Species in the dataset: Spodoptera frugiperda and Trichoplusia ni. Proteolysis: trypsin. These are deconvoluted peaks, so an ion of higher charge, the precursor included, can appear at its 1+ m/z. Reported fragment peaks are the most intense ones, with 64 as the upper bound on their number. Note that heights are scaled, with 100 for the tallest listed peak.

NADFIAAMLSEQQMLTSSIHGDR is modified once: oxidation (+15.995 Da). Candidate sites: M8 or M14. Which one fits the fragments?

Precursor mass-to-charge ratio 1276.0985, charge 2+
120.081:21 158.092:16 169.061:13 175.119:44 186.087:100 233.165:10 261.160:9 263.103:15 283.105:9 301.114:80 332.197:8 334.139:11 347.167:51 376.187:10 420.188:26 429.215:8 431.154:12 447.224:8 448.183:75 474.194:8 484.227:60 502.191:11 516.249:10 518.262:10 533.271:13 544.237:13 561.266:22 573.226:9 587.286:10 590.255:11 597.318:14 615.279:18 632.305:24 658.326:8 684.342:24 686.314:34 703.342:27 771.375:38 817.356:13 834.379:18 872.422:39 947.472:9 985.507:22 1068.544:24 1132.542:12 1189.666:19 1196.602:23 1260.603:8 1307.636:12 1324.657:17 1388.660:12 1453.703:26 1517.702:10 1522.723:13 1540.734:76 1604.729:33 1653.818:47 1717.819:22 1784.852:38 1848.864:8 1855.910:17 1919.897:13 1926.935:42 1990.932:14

Result: site M14, NADFIAAMLSEQQM[+15.9949]LTSSIHGDR. Agreement with b8 at 834.379, y14 at 1604.729 and y15 at 1717.819 is found for M14 but not for M8.

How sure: 0.99
Fragment ions:
120.081	imm. F
158.092	a2
169.061	b2-NH3
175.119	y1
186.087	b2
233.165	internal FI-CO
261.160	internal FI
263.103	internal DF
283.105	b3-H2O
301.114	b3
332.197	internal FIA
334.139	internal ADF
347.167	y3
376.187	internal DFI
420.188	a4
431.154	b4-NH3
447.224	internal ADFI
448.183	b4
484.227	y4
533.271	a5
544.237	b5-NH3
561.266	b5
615.279	b6-NH3
632.305	b6
684.342	y6
686.314	b7-NH3
703.342	b7
771.375	y7
817.356	b8-NH3
834.379	b8
872.422	y8
947.472	b9
985.507	y9
1068.544	y10-CH4SO
1132.542	y10
1196.602	y11-CH4SO
1260.603	y11
1324.657	y12-CH4SO
1388.660	y12
1453.703	y13-CH4SO
1517.702	y13
1540.734	y14-CH4SO
1604.729	y14
1653.818	y15-CH4SO
1717.819	y15
1784.852	y16-CH4SO
1848.864	y16
1855.910	y17-CH4SO
1919.897	y17
1926.935	y18-CH4SO
1990.932	y18